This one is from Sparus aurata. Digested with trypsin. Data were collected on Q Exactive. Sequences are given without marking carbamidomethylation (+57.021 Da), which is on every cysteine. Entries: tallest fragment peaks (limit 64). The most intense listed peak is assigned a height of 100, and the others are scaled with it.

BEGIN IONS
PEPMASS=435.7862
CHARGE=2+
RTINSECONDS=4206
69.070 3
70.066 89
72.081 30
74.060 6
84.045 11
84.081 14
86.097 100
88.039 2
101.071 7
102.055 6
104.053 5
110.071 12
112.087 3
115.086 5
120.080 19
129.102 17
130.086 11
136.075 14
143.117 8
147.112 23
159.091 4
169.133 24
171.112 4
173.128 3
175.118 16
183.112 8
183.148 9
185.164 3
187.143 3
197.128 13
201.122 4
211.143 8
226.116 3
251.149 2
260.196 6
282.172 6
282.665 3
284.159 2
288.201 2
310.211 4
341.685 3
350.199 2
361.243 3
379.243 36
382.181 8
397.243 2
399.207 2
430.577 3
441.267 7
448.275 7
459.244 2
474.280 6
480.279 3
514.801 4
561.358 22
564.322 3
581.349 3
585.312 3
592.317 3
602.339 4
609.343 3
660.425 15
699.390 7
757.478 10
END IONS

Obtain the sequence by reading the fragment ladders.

Given a precursor m/z of 435.7862 and a charge of 2+, the neutral mass equals 869.558 Da.

We read the y series from the C-terminus, starting from water plus a proton (19.018):
y1 147.112: +128.094 = K
y2 260.196: +113.084 = L/I
y3 361.243: +101.047 = T
y4 448.275: +87.032 = S
y5 561.358: +113.083 = L/I
y6 660.425: +99.067 = V
y7 757.478: +97.053 = P
End of the y ladder to MH+: 113.09 = L/I

Stepping through the b ions from the N-terminus, beginning from a proton (1.007):
b2 211.143: +210.136 = possibly L/I + P
b3 310.211: +99.068 = V

The sequence assigned to this spectrum is LPVLSTIK, and its computed mass is 869.559 Da. Caveat: nothing in these steps tells L from I.

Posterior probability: 0.99
Marked peaks: [(86.097, "Imm-L/I"), (70.066, "Imm-P"), (379.243, "y7++"), (72.081, "Imm-V"), (169.133, "internal PV-CO"), (147.112, "y1"), (561.358, "y5"), (129.102, "y1-H2O"), (660.425, "y6"), (84.081, "Imm-K-NH3"), (197.128, "internal PV"), (130.086, "y1-NH3"), (757.478, "y7"), (183.148, "a2"), (211.143, "b2"), (183.112, "internal LS-H2O"), (448.275, "y4"), (260.196, "y2"), (74.060, "Imm-T"), (201.122, "internal LS"), (310.211, "b3"), (361.243, "y3"), (173.128, "internal LS-CO"), (397.243, "internal PVLS")]